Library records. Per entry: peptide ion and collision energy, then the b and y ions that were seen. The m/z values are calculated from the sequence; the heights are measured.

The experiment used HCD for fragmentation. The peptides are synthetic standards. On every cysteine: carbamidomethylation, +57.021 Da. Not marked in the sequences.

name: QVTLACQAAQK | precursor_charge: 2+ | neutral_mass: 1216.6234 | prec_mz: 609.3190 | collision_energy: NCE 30
147.113 Th / 18 y1
228.134 Th / 38 b2
275.171 Th / 11 y2
329.182 Th / 13 b3
346.208 Th / 20 y3
353.171 Th / 3 y6++
417.246 Th / 13 y4
445.232 Th / 6 y8++
495.755 Th / 5 y9++
545.304 Th / 13 y5
705.335 Th / 61 y6
776.372 Th / 97 y7
889.456 Th / 31 y8
990.504 Th / 100 y9
1089.572 Th / 6 y10
END

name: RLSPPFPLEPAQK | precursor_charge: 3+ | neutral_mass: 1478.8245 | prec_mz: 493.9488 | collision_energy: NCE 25
147.113 Th / 2 y1
222.134 Th / 1 y4++
227.642 Th / 39 b4++
270.192 Th / 1 b2
275.171 Th / 1 y2
276.169 Th / 35 b5++
346.208 Th / 1 y3
349.703 Th / 1 b6++
357.224 Th / 13 b3
391.724 Th / 100 y7++
398.229 Th / 8 b7++
443.261 Th / 26 y4
454.277 Th / 25 b4
454.771 Th / 1 b8++
465.258 Th / 1 y8++
519.293 Th / 1 b9++
551.330 Th / 1 b5
562.311 Th / 1 y10++
572.304 Th / 14 y5
667.367 Th / 1 b12++
685.388 Th / 17 y6
698.398 Th / 71 b6
782.441 Th / 80 y7
908.535 Th / 1 b8
929.509 Th / 4 y8
1026.562 Th / 1 y9
1037.578 Th / 1 b9
END

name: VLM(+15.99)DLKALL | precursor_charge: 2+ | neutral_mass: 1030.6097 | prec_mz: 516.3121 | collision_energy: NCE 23
132.102 Th / 32 y1
213.160 Th / 47 b2
245.186 Th / 9 y2
316.223 Th / 2 y3
358.704 Th / 1 b6++
360.195 Th / 9 b3
394.223 Th / 9 b7++
410.236 Th / 36 y7++
444.318 Th / 8 y4
450.765 Th / 26 b8++
466.778 Th / 49 y8++
475.222 Th / 6 b4
557.402 Th / 6 y5
588.306 Th / 10 b5
672.429 Th / 30 y6
716.401 Th / 3 b6
787.438 Th / 37 b7
819.464 Th / 100 y7
900.522 Th / 46 b8
932.549 Th / 8 y8
END

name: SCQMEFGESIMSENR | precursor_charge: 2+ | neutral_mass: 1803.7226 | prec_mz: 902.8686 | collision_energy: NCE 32
175.119 Th / 24 y1
248.070 Th / 33 b2
289.162 Th / 18 y2
376.129 Th / 40 b3
505.237 Th / 36 y4
749.361 Th / 19 y6
836.393 Th / 53 y7
965.436 Th / 10 y8
1022.457 Th / 88 y9
1169.526 Th / 100 y10
1298.568 Th / 46 y11
1429.609 Th / 31 y12
END